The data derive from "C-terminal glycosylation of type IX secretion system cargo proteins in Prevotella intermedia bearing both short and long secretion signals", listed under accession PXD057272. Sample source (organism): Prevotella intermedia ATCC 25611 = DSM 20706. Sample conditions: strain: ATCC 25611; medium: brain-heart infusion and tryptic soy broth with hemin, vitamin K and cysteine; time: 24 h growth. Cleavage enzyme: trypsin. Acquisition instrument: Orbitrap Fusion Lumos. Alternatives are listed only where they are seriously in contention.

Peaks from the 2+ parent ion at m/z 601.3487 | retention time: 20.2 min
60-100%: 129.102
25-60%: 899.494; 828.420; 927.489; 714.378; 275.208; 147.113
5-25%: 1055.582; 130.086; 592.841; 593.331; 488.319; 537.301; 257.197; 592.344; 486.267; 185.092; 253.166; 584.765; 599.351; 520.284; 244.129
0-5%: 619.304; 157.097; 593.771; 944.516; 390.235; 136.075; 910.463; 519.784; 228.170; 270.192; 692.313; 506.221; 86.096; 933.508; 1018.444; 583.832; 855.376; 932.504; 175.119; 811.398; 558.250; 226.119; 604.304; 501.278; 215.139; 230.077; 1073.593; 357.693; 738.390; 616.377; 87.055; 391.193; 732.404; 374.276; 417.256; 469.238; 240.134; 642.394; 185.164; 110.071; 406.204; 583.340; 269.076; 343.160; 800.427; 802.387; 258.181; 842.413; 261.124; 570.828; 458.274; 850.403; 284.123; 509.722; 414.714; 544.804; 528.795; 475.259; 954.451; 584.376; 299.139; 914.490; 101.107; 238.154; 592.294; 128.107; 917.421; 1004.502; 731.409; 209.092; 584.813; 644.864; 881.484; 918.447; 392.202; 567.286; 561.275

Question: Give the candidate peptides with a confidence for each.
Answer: LRSEIDNVKK, secure, 99%

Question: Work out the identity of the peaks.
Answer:
- 86.10: L/I immonium
- 87.06: N immonium
- 101.11: K immonium
- 129.10: y1-H2O
- 130.09: y1-NH3
- 147.11: y1
- 228.17: VK internal
- 230.08: DN internal
- 253.17: b2-NH3
- 257.20: y2-H2O
- 258.18: y2-NH3
- 270.19: b2
- 275.21: y2
- 343.16: IDN internal
- 357.69: b6²⁺
- 374.28: y3
- 406.20: b7-NH3²⁺
- 414.71: b7²⁺
- 458.27: a4
- 469.24: b4-NH3
- 486.27: b4
- 488.32: y4
- 519.78: b9-NH3²⁺
- 544.80: y9²⁺
- 592.34: parent-H2O²⁺
- 592.84: parent-NH3²⁺
- 599.35: b5
- 714.38: b6
- 800.43: a7
- 811.40: b7-NH3
- 828.42: b7
- 899.49: a8
- 910.46: b8-NH3
- 914.49: y8-H2O
- 927.49: b8
- 932.50: y8
- 933.51: y8+i
- 1055.58: b9

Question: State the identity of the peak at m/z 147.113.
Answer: The annotation at m/z 147.113 is y1, which stands for the last residue (K), charge 1+.